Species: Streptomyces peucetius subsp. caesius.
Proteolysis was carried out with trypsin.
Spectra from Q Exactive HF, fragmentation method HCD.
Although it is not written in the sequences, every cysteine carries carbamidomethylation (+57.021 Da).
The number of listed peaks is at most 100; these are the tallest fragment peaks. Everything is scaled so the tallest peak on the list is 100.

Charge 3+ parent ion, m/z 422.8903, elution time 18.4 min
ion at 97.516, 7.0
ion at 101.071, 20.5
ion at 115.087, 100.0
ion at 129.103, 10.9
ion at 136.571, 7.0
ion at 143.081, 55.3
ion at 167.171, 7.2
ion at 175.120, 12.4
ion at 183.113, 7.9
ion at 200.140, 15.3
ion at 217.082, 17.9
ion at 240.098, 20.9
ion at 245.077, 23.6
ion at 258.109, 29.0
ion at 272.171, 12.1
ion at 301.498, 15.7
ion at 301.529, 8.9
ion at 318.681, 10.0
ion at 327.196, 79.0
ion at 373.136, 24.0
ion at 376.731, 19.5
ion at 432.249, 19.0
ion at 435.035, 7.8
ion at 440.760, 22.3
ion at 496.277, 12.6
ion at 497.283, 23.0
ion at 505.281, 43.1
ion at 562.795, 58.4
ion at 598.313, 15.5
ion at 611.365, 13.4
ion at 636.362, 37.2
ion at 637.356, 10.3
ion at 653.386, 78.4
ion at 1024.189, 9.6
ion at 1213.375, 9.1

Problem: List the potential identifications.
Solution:
  AADEQVPAGRPR: 99%

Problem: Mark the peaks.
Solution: 175.120 y1, 272.171 y2, 653.386 y6, 327.196 y6(2+), 376.731 y7(2+), 440.760 y8(2+), 505.281 y9(2+), 562.795 y10(2+), 598.313 y11(2+), 143.081 b2, 258.109 b3, 636.362 y6-NH3, 318.681 y6-NH3(2+), 432.249 y8-NH3(2+), 496.277 y9-H2O(2+), 240.098 b3-H2O, 115.087 a2, 217.082 int DE-CO, 245.077 int DE, 373.136 int DEQ, 101.071 imm. Q

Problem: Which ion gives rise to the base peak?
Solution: For m/z 115.087, the assignment is a2: the first 2 residues (AA), charge 1+, minus CO.

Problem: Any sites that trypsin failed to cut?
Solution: No missed cleavages.